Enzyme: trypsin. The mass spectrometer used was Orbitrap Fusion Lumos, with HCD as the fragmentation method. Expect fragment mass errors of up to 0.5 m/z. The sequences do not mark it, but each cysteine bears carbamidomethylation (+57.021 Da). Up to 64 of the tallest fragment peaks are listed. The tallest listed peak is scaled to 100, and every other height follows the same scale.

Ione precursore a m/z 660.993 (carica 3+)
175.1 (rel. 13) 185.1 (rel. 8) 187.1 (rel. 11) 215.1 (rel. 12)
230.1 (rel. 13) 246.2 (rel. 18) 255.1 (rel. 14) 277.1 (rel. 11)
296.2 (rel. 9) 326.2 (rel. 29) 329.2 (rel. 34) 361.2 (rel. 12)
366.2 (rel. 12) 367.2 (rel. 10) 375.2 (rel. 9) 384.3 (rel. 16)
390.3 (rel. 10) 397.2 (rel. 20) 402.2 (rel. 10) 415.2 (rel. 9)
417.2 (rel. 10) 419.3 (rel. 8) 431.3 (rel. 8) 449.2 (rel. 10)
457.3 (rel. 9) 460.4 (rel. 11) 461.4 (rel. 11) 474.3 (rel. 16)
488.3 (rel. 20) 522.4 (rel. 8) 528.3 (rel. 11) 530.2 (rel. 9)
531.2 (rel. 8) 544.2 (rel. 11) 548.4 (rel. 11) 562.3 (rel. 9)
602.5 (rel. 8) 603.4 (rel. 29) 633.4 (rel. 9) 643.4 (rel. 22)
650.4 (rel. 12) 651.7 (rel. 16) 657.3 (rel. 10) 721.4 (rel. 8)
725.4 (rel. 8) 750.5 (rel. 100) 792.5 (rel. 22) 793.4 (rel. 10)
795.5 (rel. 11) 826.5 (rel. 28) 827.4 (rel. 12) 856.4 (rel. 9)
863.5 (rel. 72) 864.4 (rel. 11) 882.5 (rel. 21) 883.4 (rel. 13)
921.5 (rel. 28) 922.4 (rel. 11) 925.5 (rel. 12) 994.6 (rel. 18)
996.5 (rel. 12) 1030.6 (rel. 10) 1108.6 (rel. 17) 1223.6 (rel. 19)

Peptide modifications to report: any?
No, nothing to report.

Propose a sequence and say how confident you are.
{"FELAVTEGNVEAAQEAFR": "98%"}

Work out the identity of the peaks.
* 175.1 = y1+
* 522.4 = y4+
* 650.4 = y5+
* 721.4 = y6+
* 792.5 = y7+
* 921.5 = y8+
* 277.1 = b2+
* 390.3 = b3+
* 375.2 = y3-H2O+
* 643.4 = b6-H2O+
* 461.4 = b4+ or y8++
* 633.4 = y5-NH3+ or a6+
* 793.4 = y7+ 13C
* 922.4 = y8+ 13C